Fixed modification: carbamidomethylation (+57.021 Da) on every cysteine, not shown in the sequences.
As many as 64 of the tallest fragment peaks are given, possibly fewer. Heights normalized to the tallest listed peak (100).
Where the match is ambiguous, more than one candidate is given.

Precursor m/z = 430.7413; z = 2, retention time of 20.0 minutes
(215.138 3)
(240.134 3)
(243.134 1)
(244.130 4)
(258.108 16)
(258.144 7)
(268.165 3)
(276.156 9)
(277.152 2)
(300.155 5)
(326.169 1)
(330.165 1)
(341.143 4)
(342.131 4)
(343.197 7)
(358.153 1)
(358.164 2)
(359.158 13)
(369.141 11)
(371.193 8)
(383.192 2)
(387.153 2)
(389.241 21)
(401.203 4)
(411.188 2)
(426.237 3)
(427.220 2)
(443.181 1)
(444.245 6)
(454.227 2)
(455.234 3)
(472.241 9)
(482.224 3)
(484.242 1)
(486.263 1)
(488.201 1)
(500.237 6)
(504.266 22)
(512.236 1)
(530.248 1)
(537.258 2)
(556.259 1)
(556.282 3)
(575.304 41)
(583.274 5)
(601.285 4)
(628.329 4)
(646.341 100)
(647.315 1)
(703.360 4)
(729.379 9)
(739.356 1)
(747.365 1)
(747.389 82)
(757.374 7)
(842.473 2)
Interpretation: LTAADLEK
Assignment confidence: high, 99%
PTMs: none; Elemental formula: C37H65N9O14; Precursor error: +3.4 ppm; Share of listed intensity explained: 79%; Neutral mass: 859.468 Da
Annotated peaks: 646.341: y6 | 747.389: y7 | 575.304: y5 | 504.266: y4 | 389.241: y3 | 258.108: internal AAD | 359.158: internal TAAD | 276.156: y2 | 729.379: y7-H2O | 472.241: b5 | 371.193: internal AADL | 258.144: y2-H2O | 444.245: a5 | 300.155: internal ADL | 628.329: y6-H2O | 244.130: internal TAA | 268.165: b3-H2O | 215.138: b2 | 454.227: b5-H2O | 358.164: internal DLE | 243.134: internal LE

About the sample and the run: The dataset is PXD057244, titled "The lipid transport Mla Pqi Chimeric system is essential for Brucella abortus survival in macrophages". The analysed material came from Brucella abortus. Conditions of this sample: material: cell lysate; extract: Strep-tag affinity pull-down of MpcA (MagStrep XT beads). The proteins had been digested by trypsin. Note that the instrument was timsTOF Pro.